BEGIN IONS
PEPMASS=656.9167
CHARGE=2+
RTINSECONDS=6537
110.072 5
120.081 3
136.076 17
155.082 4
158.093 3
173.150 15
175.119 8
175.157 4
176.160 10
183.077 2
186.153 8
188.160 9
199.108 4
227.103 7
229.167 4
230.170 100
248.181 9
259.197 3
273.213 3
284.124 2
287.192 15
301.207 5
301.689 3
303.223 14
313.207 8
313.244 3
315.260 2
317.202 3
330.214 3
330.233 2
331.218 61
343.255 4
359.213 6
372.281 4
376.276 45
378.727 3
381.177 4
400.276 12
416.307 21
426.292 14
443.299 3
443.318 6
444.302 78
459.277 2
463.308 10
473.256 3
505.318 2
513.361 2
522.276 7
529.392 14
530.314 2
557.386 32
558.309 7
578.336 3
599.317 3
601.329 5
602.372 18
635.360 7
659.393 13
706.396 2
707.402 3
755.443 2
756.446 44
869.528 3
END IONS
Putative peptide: [TMT6plex]-TLLPGPEK[TMT6plex]
Estimated probability: 99%
Modified residues: a TMT 6/10/11-plex tag on the N-terminus and a TMT 6/10/11-plex tag on K8
Explained intensity: 67%
Backbone bonds with an ion: 7 of 7
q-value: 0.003
Precursor neutral mass: 1311.819 Da
Peak labels: {"230.170": "tag ion", "444.302": "b2+", "331.218": "b1+", "376.276": "y1+", "756.446": "y5+", "557.386": "b3+", "416.307": "a2+", "602.372": "y3+", "426.292": "b2-H2O+", "529.392": "a3+", "303.223": "a1+", "659.393": "y4+", "227.103": "internal-PE", "155.082": "internal-PG", "199.108": "internal-PE-CO", "381.177": "internal-PGPE", "869.528": "y6+", "378.727": "y5++", "505.318": "y2+", "284.124": "internal-GPE"}

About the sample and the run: Origin (species): Emiliania huxleyi. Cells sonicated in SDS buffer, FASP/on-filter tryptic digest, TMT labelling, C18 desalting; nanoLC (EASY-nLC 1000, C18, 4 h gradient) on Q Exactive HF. Digestion protease: trypsin. These are HCD spectra acquired on Q Exactive HF.